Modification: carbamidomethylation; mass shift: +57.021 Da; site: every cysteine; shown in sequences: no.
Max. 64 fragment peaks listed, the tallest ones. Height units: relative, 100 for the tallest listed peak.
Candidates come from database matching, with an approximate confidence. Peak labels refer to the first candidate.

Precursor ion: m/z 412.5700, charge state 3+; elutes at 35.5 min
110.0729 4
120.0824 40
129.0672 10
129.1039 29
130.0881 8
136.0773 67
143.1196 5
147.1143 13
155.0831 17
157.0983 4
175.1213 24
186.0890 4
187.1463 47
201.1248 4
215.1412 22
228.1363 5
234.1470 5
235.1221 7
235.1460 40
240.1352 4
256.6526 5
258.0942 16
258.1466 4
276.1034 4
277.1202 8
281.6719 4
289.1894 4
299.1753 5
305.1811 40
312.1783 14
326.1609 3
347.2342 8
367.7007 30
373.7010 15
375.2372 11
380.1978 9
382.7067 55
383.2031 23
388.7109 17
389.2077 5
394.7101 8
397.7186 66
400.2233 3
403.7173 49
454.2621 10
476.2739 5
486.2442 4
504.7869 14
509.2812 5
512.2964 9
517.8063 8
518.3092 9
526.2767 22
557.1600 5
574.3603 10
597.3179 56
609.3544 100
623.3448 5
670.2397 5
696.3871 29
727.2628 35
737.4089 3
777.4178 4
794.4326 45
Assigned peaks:
* 609.35 = y5
* 397.72 = y7++
* 794.43 = y7
* 305.18 = y5++
* 175.12 = y1
* 388.71 = y7-H2O++
* 504.79 = y9++
* 375.24 = y3
* 454.26 = y8++
* 129.07 = b2
* 512.30 = y4
* 256.65 = y4++
* 228.14 = b3
* 389.21 = y7-NH3++
* 299.18 = int LGQ
* 240.14 = int GVT-H2O
* 110.07 = imm. H
* 777.42 = y7-NH3
* 258.15 = int GVT
* 400.22 = int TLGQ
* 737.41 = y6
Proposed peptide: AGVTLGQPHLSR
Confidence in the match: 99%
Elemental formula: C53H90N18O16
Neutral mass: 1234.688 Da
Order not shown by the fragments: A1-G2, L10-S11

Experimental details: The sample was taken from Homo sapiens. Ions fragmented via HCD.